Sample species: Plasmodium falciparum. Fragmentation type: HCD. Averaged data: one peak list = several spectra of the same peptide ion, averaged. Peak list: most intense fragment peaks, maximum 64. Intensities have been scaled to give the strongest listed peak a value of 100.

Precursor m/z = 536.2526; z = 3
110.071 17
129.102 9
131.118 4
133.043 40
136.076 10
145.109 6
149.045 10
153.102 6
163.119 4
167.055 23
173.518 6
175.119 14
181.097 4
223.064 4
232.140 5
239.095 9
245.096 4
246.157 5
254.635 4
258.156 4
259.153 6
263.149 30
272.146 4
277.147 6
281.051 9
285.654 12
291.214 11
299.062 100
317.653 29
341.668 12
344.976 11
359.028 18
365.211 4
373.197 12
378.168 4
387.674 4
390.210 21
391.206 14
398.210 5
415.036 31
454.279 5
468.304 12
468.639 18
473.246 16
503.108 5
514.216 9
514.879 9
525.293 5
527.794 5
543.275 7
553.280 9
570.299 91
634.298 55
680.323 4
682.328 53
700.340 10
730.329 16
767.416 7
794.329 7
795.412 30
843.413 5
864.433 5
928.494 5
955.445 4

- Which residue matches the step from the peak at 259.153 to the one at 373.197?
  The gap equals 114.044 and corresponds to asparagine (N), which has a residue mass of 114.043.

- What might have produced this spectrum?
  - (itraq4)-NNTPELC(cam)PM(ox)GTGR (0.98)

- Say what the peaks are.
  C(cam) immonium 133.043, tag ion 145.109, y1 175.119, y2 232.140, b1 259.153, y6-CH4SO++ 285.654, y6++ 317.653, b2 373.197, y4 390.210, y5-CH4SO 473.246, b4-H2O 553.280, y6-CH4SO 570.299, y6 634.298, b5-H2O 682.328, b5 700.340, y7-CH4SO 730.329, y7 794.329, b6-H2O 795.412, y8-CH4SO 843.413, b7-H2O 955.445

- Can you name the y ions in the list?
  y1, y2, y4, y6 and y7.

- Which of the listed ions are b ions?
  b1, b2 and b5.

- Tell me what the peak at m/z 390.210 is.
  At m/z 390.210: y4, corresponding to the last 4 residues (GTGR), charge 1+.